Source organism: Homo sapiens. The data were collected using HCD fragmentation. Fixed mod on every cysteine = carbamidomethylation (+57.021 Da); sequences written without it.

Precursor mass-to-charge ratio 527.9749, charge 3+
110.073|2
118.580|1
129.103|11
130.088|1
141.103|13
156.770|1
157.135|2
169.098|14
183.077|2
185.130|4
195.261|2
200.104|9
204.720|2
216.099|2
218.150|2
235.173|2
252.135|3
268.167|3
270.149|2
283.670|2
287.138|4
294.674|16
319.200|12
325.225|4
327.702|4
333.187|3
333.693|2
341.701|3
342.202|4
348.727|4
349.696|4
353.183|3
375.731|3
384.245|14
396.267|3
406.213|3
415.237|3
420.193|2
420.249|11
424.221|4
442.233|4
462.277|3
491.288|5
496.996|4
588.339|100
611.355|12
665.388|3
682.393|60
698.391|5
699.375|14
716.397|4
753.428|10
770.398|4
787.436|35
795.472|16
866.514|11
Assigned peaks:
129.103  y1-H2O
130.088  y1-NH3
141.103  a2
157.135  int. AI-CO
169.098  b2
185.130  int. AI
200.104  int. QA
216.099  int. SQ
218.150  y2
252.135  int. PAT-H2O
268.167  b3
270.149  int. PAT
287.138  int. SQA
294.674  y6^2
319.200  y3
325.225  int. PVK
333.187  b7-NH3^2
341.701  b7^2
349.696  y7-H2O^2
396.267  b4
420.249  y4
442.233  int. PATTA
491.288  y5
588.339  y6
611.355  b6
682.393  b7
698.391  y7-H2O
699.375  y7-NH3
716.397  y7
787.436  y8
795.472  b8
866.514  b9
Suggested sequence: APVKSQAIAQPATTAK (confident, 99%)
Modifications: none
Elemental formula: C69H120N20O22
Cleavages seen: 12 of 15
Organism: Homo sapiens
Observed mass: 1580.903 Da